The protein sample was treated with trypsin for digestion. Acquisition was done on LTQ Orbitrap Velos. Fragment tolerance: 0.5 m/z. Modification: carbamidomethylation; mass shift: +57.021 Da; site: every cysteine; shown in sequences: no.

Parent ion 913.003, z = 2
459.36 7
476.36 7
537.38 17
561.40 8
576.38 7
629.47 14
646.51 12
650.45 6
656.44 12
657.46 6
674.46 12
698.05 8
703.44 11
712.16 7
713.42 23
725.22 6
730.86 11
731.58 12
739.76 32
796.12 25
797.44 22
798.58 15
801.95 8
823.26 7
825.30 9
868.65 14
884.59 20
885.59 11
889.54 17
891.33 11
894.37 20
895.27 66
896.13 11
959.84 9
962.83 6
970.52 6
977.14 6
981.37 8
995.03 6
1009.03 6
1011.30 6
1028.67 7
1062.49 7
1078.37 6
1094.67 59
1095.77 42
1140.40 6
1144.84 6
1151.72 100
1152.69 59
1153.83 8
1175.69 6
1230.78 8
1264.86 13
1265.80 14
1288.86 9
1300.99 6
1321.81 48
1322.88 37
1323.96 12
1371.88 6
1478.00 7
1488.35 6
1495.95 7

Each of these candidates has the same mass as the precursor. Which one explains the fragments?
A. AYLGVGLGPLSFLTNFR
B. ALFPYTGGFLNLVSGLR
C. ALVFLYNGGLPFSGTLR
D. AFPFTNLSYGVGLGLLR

Choice A, AYLGVGLGPLSFLTNFR.

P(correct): 0.99
Peak identities: 476.36 (a_5), 537.38 (y_4), 561.40 (b_6), 576.38 (y_10++), 646.51 (a_7), 650.45 (y_5), 656.44 (b_7-H2O), 674.46 (b_7), 713.42 (b_8-H2O), 731.58 (b_8), 739.76 (y_14++), 796.12 (y_15++), 797.44 (y_6), 868.65 (y_16-H2O++), 884.59 (y_7), 885.59 (y_7 isotope), 1028.67 (b_11), 1094.67 (y_9), 1095.77 (y_9 isotope), 1151.72 (y_10), 1152.69 (y_10 isotope), 1175.69 (b_12), 1264.86 (y_11), 1288.86 (b_13), 1321.81 (y_12), 1322.88 (y_12 isotope), 1371.88 (b_14-H2O), 1478.00 (y_14)